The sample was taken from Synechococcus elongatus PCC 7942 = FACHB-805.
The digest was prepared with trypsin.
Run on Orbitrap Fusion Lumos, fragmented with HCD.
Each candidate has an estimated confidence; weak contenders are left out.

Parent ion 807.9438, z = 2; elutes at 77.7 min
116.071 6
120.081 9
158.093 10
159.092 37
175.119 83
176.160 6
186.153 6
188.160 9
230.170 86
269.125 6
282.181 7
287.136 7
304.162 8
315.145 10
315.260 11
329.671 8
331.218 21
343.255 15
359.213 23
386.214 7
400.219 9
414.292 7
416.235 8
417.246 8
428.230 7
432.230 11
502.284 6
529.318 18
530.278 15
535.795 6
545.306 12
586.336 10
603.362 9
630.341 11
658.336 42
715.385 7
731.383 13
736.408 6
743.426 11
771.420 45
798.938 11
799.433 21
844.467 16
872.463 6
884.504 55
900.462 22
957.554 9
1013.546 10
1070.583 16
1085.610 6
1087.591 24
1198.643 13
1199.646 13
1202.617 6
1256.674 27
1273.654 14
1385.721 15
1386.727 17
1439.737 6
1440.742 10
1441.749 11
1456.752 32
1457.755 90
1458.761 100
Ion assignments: y1 175.119, y2 304.162, y3 417.246, y4 545.306, y5 731.383, y6 844.467, y7 957.554, y8 1085.610, y9 1199.646, y10 1256.674, b1 359.213, b2 416.235, b3 530.278, b4 658.336, b5 771.420, b6 884.504, b7 1070.583, b8 1198.643, y1-NH3 158.093, y2-NH3 287.136, y3-NH3 400.219, a1 331.218, a3 502.284, a4 630.341, a5 743.426, precursor-H2O++ 798.938, precursor-NH3++ 799.433, int. WQ 315.145, int. LWQ 428.230, imm W 159.092, cleaved tag 230.170
Best match: (tmt)-EGNQILWQLER - very high
Calculated mass: 1613.8728 Da | Neutral mass: 1613.873 Da